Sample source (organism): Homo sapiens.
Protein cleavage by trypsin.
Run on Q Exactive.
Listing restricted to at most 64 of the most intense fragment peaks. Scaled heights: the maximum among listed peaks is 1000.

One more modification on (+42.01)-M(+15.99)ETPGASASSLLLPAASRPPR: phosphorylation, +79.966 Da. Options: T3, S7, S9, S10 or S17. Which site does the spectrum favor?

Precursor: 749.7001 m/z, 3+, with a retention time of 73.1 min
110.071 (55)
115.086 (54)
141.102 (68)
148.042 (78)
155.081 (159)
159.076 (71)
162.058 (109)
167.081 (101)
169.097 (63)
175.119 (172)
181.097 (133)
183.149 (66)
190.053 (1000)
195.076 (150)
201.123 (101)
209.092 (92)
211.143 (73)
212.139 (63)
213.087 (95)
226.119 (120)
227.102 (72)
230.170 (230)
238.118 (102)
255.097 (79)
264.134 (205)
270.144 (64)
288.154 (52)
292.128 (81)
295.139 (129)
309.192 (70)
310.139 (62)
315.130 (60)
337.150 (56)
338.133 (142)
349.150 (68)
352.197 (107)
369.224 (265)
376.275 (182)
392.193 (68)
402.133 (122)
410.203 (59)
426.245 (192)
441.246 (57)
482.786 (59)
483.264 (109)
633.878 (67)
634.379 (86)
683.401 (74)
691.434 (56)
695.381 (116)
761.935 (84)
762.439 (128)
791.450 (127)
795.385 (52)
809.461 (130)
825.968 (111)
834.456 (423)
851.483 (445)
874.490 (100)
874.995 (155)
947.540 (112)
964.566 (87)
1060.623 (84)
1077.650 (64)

Compatible with y_15^2 at 761.935, y_17^2 at 825.968 and y_18^2 at 874.490: T3. Not compatible: S7. Looking at y_15^2 at 761.935, y_17^2 at 825.968 and y_18^2 at 874.490, the match is with T3, not with S9. T3 fits y_15^2 at 761.935, y_17^2 at 825.968 and y_18^2 at 874.490; the alternative, S10, fails to. The modification is assigned to T3: (+42.01)-M(+15.99)ET(+79.97)PGASASSLLLPAASRPPR.

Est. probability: 0.99
Labelled peaks:
141.102  internal PA-CO
155.081  internal PG
159.076  internal AS
162.058  a_1
169.097  internal PA
175.119  y_1
183.149  internal LP-CO
190.053  b_1
201.123  internal SL
211.143  internal LP
226.119  internal PGA
255.097  b_2-CH4SO
270.144  internal SSL-H2O
288.154  internal SSL
352.197  y_3-NH3
369.224  y_3
402.133  b_3-H3PO4
426.245  y_8^2
482.786  y_9^2
483.264  internal PAASR
761.935  y_15^2
762.439  y_15^2 iso1
825.968  y_17^2
834.456  y_8-NH3
851.483  y_8
874.490  y_18^2
874.995  y_18^2 iso1
947.540  y_9-NH3
964.566  y_9
1060.623  y_10-NH3
1077.650  y_10